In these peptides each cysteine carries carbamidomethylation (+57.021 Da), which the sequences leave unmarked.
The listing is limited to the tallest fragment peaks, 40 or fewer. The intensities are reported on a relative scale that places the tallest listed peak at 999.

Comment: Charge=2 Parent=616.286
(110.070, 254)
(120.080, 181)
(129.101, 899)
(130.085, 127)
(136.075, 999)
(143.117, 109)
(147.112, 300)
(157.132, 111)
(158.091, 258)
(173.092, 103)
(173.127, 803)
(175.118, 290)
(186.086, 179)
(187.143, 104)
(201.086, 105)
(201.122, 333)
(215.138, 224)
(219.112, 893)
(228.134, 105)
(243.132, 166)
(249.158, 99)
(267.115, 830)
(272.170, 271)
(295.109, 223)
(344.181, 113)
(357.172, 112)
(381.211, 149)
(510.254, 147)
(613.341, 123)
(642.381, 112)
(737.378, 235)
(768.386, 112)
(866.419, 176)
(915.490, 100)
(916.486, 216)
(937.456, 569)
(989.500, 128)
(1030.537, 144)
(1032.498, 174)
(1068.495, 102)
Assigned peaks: 147.112 [y(1)+] | 381.211 [y(3)+] | 510.254 [y(4)+] | 737.378 [y(7)+] | 866.419 [y(8)+] | 937.456 [y(9)+] | 1068.495 [y(10)+] | 295.109 [b(2)+] | 129.101 [y(1)-H2O+] | 130.085 [y(1)-NH3+] | 201.122 [y(2)-NH3+] | 267.115 [a(2)+] | 228.134 [GAV internal] | 357.172 [Q[+0.9840]GAV internal] | 136.075 [Y immonium]
Sequences that fit: {"YMAQ[+0.9840]GAVEYAK": "99%"}
PTMs: deamidation on Q4
Elemental formula: C55H82N12O18S
Theoretical neutral mass: 1230.5591 Da
Matched intensity: 50%
Bond coverage: 7 of 10
Stretches of unproven order: G5-V7, Y9-A10

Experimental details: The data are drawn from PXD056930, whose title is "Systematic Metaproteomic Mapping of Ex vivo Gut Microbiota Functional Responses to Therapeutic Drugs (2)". Experimental condition: organism: human gut metagenome; material: feces (ex vivo cultured gut microbiota). The protein sample was treated with trypsin for digestion. Acquired on Orbitrap Exploris 480 with HCD.